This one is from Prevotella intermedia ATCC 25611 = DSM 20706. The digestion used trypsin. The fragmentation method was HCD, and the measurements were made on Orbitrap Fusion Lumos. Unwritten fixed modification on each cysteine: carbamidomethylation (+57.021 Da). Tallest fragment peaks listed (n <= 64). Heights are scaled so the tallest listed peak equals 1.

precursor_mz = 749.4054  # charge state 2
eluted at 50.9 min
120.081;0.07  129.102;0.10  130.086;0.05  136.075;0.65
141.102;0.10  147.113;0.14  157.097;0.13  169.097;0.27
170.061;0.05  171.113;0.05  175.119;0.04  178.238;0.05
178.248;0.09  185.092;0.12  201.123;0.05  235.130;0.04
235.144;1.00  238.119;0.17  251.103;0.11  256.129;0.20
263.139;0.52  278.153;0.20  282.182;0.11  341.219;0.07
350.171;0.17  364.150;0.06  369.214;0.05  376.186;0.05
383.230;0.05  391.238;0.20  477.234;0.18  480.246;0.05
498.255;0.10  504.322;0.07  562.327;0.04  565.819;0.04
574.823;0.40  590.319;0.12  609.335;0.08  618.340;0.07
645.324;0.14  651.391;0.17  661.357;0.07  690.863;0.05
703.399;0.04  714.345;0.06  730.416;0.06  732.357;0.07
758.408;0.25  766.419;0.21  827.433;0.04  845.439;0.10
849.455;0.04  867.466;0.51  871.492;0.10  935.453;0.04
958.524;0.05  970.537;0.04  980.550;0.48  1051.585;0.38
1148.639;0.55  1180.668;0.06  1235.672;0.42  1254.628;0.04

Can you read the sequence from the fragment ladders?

The precursor appears at m/z 749.4054 with charge 2+; its neutral mass is 1496.796 Da.

The y ions, taken from the C-terminus, build up from water plus a proton (19.018):
y1 147.113: +128.095 = K
y2 278.153: +131.040 = M
y3 391.238: +113.085 = L/I
y4 504.322: +113.084 = L/I
y5 651.391: +147.069 = F
y6 766.419: +115.028 = D
y7 867.466: +101.047 = T
y8 980.550: +113.084 = L/I
y9 1051.585: +71.035 = A
y10 1148.639: +97.054 = P
y11 1235.672: +87.033 = S
Step from the last y ion to MH+: 262.13 = tentatively V + Y, order unknown

b ions read from the N-terminal end; the starting point is a proton (1.007):
b2 263.139: +262.132 = tentatively V + Y, order unknown
b3 350.171: +87.032 = S

That gives <gap 262.132>SPALTDFLLMK; these steps do not settle the rest. L stands for leucine or isoleucine, which have the same mass.

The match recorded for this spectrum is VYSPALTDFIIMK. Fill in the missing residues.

262.132 = VY (calculated 262.132)
Total: 1496.795 Da calculated, 1496.796 Da from the precursor.

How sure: 0.99
Peak labels:
120.081: immonium F
129.102: y_1-H2O+
130.086: y_1-NH3+
136.075: immonium Y
141.102: internal PA-CO
147.113: y_1+
157.097: internal SP-CO
169.097: internal PA
185.092: internal SP
235.144: a_2+
238.119: internal SPA-H2O
251.103: internal YS
256.129: internal SPA
263.139: b_2+
278.153: y_2+
282.182: internal PAL
350.171: b_3+
364.150: internal TDF
369.214: internal SPAL
376.186: internal DFI
383.230: internal PALT
391.238: y_3+
477.234: internal LTDF
498.255: internal PALTD
504.322: y_4+
565.819: y_10-H2O++
574.823: y_10++
609.335: y_11-H2O++
618.340: y_11++
645.324: internal PALTDF
651.391: y_5+
690.863: y_12-H2O++
766.419: y_6+
849.455: y_7-H2O+
867.466: y_7+
980.550: y_8+
1051.585: y_9+
1148.639: y_10+
1235.672: y_11+